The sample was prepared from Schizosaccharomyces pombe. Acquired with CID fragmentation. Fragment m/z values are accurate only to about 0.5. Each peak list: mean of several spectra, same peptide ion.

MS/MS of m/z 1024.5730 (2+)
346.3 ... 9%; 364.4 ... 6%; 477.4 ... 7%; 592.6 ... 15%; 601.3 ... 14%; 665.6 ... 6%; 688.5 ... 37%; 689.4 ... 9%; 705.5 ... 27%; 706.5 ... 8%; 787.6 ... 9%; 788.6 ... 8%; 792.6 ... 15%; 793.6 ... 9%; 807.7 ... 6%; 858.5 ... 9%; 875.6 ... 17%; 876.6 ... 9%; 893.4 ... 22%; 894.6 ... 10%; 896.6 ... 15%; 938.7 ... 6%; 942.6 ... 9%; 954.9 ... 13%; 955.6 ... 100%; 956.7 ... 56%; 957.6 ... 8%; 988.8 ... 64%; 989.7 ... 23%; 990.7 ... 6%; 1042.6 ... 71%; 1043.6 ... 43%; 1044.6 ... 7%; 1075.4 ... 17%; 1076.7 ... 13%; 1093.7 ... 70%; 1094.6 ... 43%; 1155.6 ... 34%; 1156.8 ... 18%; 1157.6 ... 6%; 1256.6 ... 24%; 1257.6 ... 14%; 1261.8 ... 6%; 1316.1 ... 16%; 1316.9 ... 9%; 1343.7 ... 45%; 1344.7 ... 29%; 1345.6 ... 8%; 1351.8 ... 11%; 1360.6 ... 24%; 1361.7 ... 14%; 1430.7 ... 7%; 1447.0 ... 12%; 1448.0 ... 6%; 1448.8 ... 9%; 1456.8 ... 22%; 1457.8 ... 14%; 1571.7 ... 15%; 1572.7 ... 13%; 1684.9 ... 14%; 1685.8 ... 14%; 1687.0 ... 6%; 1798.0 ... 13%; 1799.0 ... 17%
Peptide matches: {"HLILDLSTLSPAVSGPNSVK": "99%"}
PTMs: none; Molecular formula: C91H154N24O29; Backbone bonds with an ion: 13 of 19; From protein: Homoaconitase, mitochondrial (lys2, Q9UT74); Position in protein: 335-354
Marked peaks:
  346.3 b3-H2O
  364.4 b3
  477.4 b4
  601.3 y6
  688.5 y7
  689.4 y7 iso1
  705.5 b6
  706.5 b6 iso1
  787.6 y8
  792.6 b7
  793.6 b7 iso1
  858.5 y9
  875.6 b8-H2O
  876.6 b8-H2O iso1
  893.4 b8
  894.6 b8 iso1
  938.7 y10-NH3
  955.6 y10
  956.7 y10 iso1
  1042.6 y11
  1043.6 y11 iso1
  1093.7 b10
  1094.6 b10 iso1
  1155.6 y12
  1256.6 y13
  1257.6 y13 iso1
  1261.8 b12
  1343.7 y14
  1344.7 y14 iso1
  1360.6 b13
  1361.7 b13 iso1
  1430.7 b14-NH3
  1456.8 y15
  1457.8 y15 iso1
  1571.7 y16
  1572.7 y16 iso1
  1684.9 y17
  1685.8 y17 iso1
  1798.0 y18
  1799.0 y18 iso1